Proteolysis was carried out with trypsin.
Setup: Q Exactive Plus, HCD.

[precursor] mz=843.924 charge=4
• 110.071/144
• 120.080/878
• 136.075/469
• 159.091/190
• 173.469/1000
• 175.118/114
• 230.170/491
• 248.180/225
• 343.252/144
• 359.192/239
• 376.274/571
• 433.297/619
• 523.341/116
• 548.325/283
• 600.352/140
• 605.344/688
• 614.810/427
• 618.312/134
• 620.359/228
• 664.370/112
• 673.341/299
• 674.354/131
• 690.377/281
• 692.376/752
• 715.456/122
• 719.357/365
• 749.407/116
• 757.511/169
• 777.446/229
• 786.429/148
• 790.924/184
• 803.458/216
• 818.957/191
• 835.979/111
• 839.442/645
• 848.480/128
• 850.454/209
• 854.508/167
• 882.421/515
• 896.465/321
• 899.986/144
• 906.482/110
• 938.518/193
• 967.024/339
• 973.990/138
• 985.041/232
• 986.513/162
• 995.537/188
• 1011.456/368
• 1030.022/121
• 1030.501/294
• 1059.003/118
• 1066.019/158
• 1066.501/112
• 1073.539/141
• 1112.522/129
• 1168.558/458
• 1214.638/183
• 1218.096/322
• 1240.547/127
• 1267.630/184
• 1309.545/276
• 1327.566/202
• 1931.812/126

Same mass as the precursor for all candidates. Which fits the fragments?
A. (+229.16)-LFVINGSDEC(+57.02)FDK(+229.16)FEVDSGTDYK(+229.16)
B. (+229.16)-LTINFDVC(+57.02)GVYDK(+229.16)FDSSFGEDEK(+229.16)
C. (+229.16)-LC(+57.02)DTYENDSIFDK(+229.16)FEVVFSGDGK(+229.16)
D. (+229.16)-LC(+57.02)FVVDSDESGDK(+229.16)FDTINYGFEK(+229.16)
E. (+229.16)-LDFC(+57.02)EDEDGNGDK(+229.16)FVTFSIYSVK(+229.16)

Which one? C, (+229.16)-LC(+57.02)DTYENDSIFDK(+229.16)FEVVFSGDGK(+229.16).

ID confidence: firm, 99%
Identified fragments:
ion	m/z
imm F	120.080
imm Y	136.075
whole tag	230.170
b1	343.252
y1	376.274
y2	433.297
y3	548.325
y4	605.344
b3	618.312
int(FDK(+229.16))	620.359
y5	692.376
b4	719.357
y11^2	835.979
y6	839.442
b5	882.421
y7	938.518
y13^2	967.024
b6	1011.456
b13^2	1030.501
b15^2	1168.558
b16^2	1218.096
b8	1240.547
b17^2	1267.630
b9-18	1309.545
b9	1327.566